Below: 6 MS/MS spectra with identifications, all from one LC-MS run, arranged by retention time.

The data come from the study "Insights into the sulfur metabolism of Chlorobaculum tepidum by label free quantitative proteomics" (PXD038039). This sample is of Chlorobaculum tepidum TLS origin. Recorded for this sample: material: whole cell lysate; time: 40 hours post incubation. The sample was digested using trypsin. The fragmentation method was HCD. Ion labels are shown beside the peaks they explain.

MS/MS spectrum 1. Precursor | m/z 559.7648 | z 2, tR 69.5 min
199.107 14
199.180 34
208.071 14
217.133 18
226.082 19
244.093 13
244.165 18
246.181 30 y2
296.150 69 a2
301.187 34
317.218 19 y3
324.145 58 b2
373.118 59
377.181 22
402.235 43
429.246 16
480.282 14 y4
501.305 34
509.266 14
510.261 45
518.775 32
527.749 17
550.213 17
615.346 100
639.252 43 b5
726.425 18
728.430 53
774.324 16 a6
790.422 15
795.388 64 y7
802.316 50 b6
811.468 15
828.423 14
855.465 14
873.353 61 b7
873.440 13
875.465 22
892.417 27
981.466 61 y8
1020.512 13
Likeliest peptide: HWADEYAVK
Reliability: 99%
PTMs: none
Backbone bonds with an ion: 5 of 8
Protein match: Dihydrolipoamide dehydrogenase (lpd-2, Q8KB36)
Precursor neutral mass: 1117.515 Da
Probable co-eluting peptide: ENM(ox)INVTGPK (2+), giving 244.093 -> b2 | 244.165 -> y2 | 301.187 -> y3 | 402.235 -> y4 | 501.305 -> y5 | 615.346 -> y6 | 728.430 -> y7 | 875.465 -> y8

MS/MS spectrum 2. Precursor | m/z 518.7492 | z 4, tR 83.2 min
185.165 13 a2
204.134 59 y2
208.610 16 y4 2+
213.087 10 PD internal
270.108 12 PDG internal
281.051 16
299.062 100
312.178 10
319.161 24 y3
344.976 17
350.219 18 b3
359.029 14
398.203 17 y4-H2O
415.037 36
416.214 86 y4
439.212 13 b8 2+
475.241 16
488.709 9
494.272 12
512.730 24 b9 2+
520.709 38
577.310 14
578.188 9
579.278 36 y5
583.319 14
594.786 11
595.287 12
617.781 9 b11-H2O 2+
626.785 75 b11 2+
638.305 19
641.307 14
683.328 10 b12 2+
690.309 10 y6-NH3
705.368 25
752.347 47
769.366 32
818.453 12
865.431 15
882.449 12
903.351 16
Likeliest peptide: LVHSSESHM(ox)IDLQYPDGK
Reliability: 99%
PTMs: oxidation on M9
Backbone bonds with an ion: 9 of 17
Protein match: Large ribosomal subunit protein bL25 (rplY, Q8KCQ1)
Precursor neutral mass: 2070.968 Da
Probable co-eluting peptide: M(ox)SNNDLLNYYHR (3+), giving 312.178 -> y2 | 475.241 -> y3 | 578.188 -> b5 | 638.305 -> y4 | 752.347 -> y5 | 865.431 -> y6

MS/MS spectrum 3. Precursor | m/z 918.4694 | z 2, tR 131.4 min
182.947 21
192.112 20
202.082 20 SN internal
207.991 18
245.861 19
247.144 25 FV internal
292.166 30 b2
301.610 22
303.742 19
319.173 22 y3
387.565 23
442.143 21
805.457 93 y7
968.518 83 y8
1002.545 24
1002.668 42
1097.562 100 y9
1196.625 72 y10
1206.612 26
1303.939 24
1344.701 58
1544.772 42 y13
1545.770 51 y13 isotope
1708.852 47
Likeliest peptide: KYSNFVEYPIYIGSR
Reliability: 90%
PTMs: none
Backbone bonds with an ion: 6 of 14
Protein match: Chaperone protein HtpG (htpG, Q8KE61)
Precursor neutral mass: 1834.924 Da

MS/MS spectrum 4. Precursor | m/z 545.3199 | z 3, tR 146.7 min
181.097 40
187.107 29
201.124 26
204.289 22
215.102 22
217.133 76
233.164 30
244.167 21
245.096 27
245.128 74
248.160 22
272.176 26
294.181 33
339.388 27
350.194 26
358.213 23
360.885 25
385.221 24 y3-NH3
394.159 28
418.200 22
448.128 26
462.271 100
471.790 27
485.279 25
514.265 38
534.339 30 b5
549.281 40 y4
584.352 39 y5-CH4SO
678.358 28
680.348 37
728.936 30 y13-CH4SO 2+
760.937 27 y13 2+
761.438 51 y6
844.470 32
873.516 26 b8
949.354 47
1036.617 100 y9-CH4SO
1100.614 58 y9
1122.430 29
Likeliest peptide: LGILHPEIIVM(ox)QVR
Reliability: 90%
PTMs: oxidation on M11
Backbone bonds with an ion: 4 of 13
Protein match: Pyruvate, phosphate dikinase (ppd, Q8KBV0)
Precursor neutral mass: 1632.938 Da

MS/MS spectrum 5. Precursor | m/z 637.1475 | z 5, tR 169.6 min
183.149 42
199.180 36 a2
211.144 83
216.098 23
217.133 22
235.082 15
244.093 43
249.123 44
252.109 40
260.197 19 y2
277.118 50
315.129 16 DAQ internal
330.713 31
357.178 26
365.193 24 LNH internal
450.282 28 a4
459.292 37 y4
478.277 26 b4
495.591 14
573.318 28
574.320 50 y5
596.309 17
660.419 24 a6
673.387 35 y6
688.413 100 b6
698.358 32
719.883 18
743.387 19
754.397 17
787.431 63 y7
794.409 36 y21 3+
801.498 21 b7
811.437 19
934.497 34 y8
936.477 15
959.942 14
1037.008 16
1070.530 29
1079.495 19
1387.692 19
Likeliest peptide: ILNHPLIPLVHHGM(ox)VGKFNNFNVDAQLK
Reliability: 90%
PTMs: oxidation on M14
Backbone bonds with an ion: 9 of 27
Protein match: Bacteriochlorophyll a protein (fmoA, Q46393)
Precursor neutral mass: 3180.701 Da

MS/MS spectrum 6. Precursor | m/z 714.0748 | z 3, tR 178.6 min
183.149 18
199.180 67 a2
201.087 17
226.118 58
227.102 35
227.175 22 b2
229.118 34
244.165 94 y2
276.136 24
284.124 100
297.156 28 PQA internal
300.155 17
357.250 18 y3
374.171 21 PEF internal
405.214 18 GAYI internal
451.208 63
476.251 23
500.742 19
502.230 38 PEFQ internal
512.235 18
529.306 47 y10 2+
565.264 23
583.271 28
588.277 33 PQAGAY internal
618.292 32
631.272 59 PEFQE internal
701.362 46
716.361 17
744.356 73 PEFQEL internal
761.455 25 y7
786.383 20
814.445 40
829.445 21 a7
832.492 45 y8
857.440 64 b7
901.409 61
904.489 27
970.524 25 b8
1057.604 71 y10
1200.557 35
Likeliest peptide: IIPEFQELLPQAGAYIIPK
Reliability: 90%
PTMs: none
Backbone bonds with an ion: 8 of 18
Protein match: Dihydrolipoamide acetyltransferase, putative (CT0524, Q8KF08)
Precursor neutral mass: 2139.203 Da